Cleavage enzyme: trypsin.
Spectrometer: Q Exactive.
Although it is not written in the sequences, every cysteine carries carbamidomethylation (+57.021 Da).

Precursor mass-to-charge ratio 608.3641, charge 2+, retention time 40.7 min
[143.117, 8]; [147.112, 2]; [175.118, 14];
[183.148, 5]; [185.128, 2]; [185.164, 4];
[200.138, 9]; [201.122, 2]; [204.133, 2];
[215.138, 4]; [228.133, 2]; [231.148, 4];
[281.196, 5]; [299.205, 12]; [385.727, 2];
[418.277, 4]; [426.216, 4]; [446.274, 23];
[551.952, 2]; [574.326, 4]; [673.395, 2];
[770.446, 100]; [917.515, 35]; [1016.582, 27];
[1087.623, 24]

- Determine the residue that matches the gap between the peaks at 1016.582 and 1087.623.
  A difference of 71.041 is observed; it matches alanine (A), residue mass 71.037.

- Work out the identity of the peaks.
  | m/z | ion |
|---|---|
| 175.118 | y1 +R |
| 574.326 | y6 |
| 673.395 | y7 +V |
| 917.515 | y9 +FP |
| 1016.582 | y10 +V |
| 1087.623 | y11 +A |
| 200.138 | b2 +KA |
| 299.205 | b3 +V |
| 446.274 | b4 +F |
| 770.446 | b8 |
| 385.727 | b8++ |
| 281.196 | b3-H2O |
| 418.277 | a4 |
| 228.133 | internal-VAG |

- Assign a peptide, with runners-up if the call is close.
  KAVFPVAGLGTR [firm, 99%]

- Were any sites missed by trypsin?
  Missed cleavages: 1; C-terminal to K1.